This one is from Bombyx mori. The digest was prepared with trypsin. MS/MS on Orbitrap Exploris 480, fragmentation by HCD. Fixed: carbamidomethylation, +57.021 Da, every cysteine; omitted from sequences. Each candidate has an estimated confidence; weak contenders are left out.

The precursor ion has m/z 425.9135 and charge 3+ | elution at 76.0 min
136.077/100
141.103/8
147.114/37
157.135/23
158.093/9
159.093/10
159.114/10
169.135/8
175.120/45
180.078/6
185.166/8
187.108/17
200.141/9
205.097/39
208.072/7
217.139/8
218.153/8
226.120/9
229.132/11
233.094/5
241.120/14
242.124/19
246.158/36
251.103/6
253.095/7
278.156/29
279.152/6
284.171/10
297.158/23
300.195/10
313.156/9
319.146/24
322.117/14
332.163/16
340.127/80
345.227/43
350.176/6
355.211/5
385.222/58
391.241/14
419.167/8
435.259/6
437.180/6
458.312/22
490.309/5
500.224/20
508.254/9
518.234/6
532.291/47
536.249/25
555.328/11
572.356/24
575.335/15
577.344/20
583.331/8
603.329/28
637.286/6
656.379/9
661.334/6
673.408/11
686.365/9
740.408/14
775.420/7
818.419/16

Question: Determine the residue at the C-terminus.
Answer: Arginine (R).

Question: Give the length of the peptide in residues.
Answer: The peptide is 11 residues long.

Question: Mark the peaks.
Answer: 158.093 [y1-NH3]; 175.120 [y1]; 229.132 [y2-NH3]; 246.158 [y2]; 345.227 [y3]; 385.222 [b3]; 458.312 [y4]; 532.291 [b4]; 555.328 [y5-NH3]; 572.356 [y5]; 575.335 [a5]; 603.329 [b5]; 656.379 [y6-NH3]; 673.408 [y6]; 686.365 [b6-H2O]; 818.419 [b7]

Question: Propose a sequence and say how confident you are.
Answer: RIDFATNLVAR
Certainty: 99%

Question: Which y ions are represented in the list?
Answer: y1, y2, y3, y4, y5 and y6.

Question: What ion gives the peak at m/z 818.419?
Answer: What appears at m/z 818.419 is b7, namely the first 7 residues (RIDFATN), charge 1+.

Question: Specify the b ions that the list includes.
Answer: b3, b4, b5 and b7.

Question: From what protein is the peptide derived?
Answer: Uridine 5'-monophosphate synthase (692850, Q2F642), residues 220 to 230.